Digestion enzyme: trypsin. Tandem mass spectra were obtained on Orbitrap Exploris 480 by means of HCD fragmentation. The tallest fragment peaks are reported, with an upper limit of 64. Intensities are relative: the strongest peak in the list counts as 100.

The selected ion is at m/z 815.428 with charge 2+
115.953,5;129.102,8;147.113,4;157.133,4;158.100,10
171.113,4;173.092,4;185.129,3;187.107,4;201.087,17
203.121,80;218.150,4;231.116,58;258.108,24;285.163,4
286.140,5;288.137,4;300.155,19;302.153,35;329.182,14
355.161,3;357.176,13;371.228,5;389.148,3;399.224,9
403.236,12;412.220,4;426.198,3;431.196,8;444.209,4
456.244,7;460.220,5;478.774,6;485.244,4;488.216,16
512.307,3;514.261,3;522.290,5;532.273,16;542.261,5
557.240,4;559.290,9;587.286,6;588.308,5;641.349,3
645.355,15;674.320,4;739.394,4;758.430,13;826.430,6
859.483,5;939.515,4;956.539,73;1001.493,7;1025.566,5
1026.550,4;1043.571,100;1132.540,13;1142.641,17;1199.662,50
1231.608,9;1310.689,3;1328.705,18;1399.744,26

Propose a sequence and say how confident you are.
MVAEGVSPTLIENAAK
ID confidence: 99%

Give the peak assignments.
129.102  y1-H2O
147.113  y1
171.113  int VA
173.092  int AE-CO
187.107  int VS
201.087  int AE
203.121  a2
218.150  y2
231.116  b2
258.108  int AEG
286.140  int EGV
302.153  b3
357.176  int IEN
431.196  b4
460.220  a5
478.774  y9++
488.216  b5
514.261  y5-H2O
522.290  y10++
532.273  y5
559.290  a6
587.286  b6
645.355  y6
674.320  b7
859.483  y8
939.515  y9-NH3
956.539  y9
1025.566  y10-H2O
1026.550  y10-NH3
1043.571  y10
1142.641  y11
1199.662  y12
1310.689  y13-H2O
1328.705  y13
1399.744  y14
Apparently also in the isolation window: AIDVVMNEGLAENVR (2+, m/z 815.42): b2 185.129, b3 300.155, b4 399.224, y5 588.308, y10 1132.540, y11 1231.608